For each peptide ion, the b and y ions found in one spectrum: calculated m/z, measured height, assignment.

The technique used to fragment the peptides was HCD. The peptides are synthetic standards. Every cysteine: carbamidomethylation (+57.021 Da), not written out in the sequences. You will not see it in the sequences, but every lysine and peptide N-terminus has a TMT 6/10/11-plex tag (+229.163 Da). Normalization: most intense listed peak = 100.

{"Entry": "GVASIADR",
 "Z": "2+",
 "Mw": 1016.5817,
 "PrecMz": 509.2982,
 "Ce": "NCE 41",
 "productMz": [175.119, 287.192, 290.146, 361.183, 386.260, 457.297, 474.267, 544.329, 561.299, 632.336, 657.413, 728.450, 731.405, 843.477],
 "y": [100, 16, 4, 4, 17, 22, 3, 63, 5, 9, 20, 9, 4, 21],
 "ion": ["y1", "b1", "y2", "y3", "b2", "b3", "y4", "b4", "y5", "y6", "b5", "b6", "y7", "b7"]}

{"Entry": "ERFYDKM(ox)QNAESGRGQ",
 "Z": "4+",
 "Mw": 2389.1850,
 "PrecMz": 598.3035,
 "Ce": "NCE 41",
 "productMz": [147.076, 204.098, 258.161, 331.695, 359.213, 413.226, 417.220, 433.248, 470.740, 504.252, 562.961, 633.295, 649.369, 704.332, 725.867, 818.375, 940.473, 946.434],
 "y": [14, 12, 22, 3, 8, 5, 17, 11, 100, 67, 5, 41, 4, 37, 4, 20, 13, 8],
 "ion": ["y1", "y2", "b2^2", "b3^2", "b1", "b4^2", "y4", "b6^3", "b5^2", "y5", "b9^3", "y6", "b6^2", "y7", "y11^2", "y8", "b5", "y9"]}

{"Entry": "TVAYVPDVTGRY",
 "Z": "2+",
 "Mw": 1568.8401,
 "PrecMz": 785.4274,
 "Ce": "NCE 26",
 "productMz": [182.081, 331.218, 395.204, 430.286, 496.251, 501.323, 595.320, 664.387, 694.890, 763.455, 807.400, 906.468, 975.535, 1069.531, 1074.603, 1140.568, 1175.651, 1239.637],
 "y": [2, 41, 2, 38, 4, 36, 100, 40, 29, 96, 48, 15, 52, 12, 5, 19, 4, 13],
 "ion": ["y1", "b1", "y3", "b2", "y4", "b3", "y5", "b4", "b11^2", "b5", "y7", "y8", "b7", "y9", "b8", "y10", "b9", "y11"]}

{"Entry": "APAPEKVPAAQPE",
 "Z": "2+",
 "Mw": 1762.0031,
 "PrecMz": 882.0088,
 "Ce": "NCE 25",
 "productMz": [245.113, 301.207, 373.172, 469.297, 576.363, 612.299, 647.864, 660.408, 695.393, 695.927, 731.909, 759.956, 808.482, 1052.651, 1151.719, 1294.720, 1390.846, 1462.810, 1518.904],
 "y": [8, 17, 2, 5, 7, 9, 1, 7, 1, 13, 10, 100, 1, 1, 9, 2, 2, 5, 2],
 "ion": ["y2", "b1", "y3", "b3", "b7^2", "y6", "y10^2", "b9^2", "b5", "b10^2", "y12^2", "b11^2", "b12^2", "b6", "b7", "y10", "b10", "y12", "b11"]}